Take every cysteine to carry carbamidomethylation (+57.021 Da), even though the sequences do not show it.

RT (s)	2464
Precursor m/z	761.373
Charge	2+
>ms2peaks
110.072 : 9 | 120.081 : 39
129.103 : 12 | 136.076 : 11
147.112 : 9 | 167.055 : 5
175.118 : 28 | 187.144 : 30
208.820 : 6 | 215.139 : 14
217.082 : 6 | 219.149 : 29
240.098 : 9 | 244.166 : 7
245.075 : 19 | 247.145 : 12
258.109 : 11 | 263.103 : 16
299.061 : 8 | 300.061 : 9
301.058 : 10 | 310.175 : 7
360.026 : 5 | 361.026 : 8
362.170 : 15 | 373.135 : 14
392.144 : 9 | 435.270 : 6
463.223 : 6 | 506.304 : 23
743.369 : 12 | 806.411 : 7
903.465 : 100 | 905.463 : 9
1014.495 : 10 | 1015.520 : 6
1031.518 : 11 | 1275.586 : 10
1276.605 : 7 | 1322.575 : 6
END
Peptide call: VFDEQPNADAFIR
Confidence: 99%
Modifications: none
Monoisotopic mass: 1520.7260 Da
Explained intensity: 66%
Backbone bonds with an ion: 8 of 12
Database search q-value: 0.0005
Residues whose order the peaks leave open: V1-F2, N7-D9, F11-I12
Peak annotations:
| m/z | ion |
|---|---|
| 175.118 | y(1) |
| 435.270 | y(3) |
| 506.304 | y(4) |
| 806.411 | y(7) |
| 903.465 | y(8) |
| 1031.518 | y(9) |
| 1275.586 | y(11) |
| 247.145 | b(2) |
| 362.170 | b(3) |
| 1014.495 | y(9)-NH3 |
| 219.149 | a(2) |
| 217.082 | internal DE-CO |
| 240.098 | internal EQ-H2O |
| 245.075 | internal DE |
| 258.109 | internal EQ |
| 263.103 | internal FD |
| 373.135 | internal DEQ |
| 392.144 | internal FDE |
| 120.081 | immonium F |

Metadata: Protein digestion was performed with trypsin. The spectra come from Q Exactive, and fragmentation was by HCD.